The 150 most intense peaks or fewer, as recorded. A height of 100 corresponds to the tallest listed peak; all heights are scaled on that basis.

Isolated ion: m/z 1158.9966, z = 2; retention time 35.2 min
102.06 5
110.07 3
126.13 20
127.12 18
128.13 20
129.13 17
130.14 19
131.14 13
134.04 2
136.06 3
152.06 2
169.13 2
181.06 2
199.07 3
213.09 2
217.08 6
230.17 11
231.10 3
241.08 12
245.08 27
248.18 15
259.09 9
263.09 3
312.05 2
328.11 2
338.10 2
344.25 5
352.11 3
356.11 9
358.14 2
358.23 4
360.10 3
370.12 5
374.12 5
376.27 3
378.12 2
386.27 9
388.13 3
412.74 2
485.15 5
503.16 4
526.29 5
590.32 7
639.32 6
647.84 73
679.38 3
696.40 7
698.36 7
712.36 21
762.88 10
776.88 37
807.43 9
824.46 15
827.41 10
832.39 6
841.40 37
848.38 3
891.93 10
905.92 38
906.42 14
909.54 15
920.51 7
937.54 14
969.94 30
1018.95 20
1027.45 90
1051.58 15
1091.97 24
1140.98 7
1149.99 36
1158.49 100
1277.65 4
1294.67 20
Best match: (+229.16)-RYFQINQDEEEEEDED
Est. probability: 99%
Modifications: a TMT 6/10/11-plex tag on the N-terminus; Mass error: -3.6 ppm; Matched intensity: 63%; Bond coverage: 13 of 15; Protein: Large ribosomal subunit protein eL22 (RPL22, P35268); Location: 113-128; Taxon: Homo sapiens; Specificity: one end was not made by the enzyme
Marked peaks:
134.04: y1 +D
263.09: y2 +E
378.12: y3 +D
386.27: b1 +(+229.16)-R
696.40: b3 +YF
824.46: b4 +Q
937.54: b5 +I
1051.58: b6 +N
1294.67: b8 +QD
647.84: b8^2
712.36: b9^2 +E
776.88: b10^2 +E
841.40: b11^2 +E
905.92: b12^2 +E
245.08: y2-H2O
360.10: y3-H2O
679.38: b3-NH3
807.43: b4-NH3
920.51: b5-NH3
1277.65: b8-NH3
639.32: b8-NH3^2
832.39: b11-H2O^2
1018.95: b14-H2O^2
909.54: a5
1149.99: p-H2O^2
231.10: int(EE-CO)
241.08: int(EE-H2O)
259.09: int(EE)
356.11: int(DEE-H2O)
358.14: int(NQD)
370.12: int(EEE-H2O)
374.12: int(DEE)
388.13: int(EEE)
503.16: int(DEEE)
102.06: Imm-E
230.17: intact tag
126.13: reporter ion
127.12: reporter ion
128.13: reporter ion
129.13: reporter ion
130.14: reporter ion
131.14: reporter ion
906.42: b12^2+i

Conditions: The sample was prepared from Homo sapiens. Conditions of this sample: strain: NCI-H1155; material: cells; health: lung cancer cell line; dose: 1 µM; time: 3 h; extract: IMAC phosphopeptide enrichment; tmt channels: DMSO vehicle, foretinib, cabozantinib (duplicates each). Digestion protease: trypsin. Measured on Q Exactive.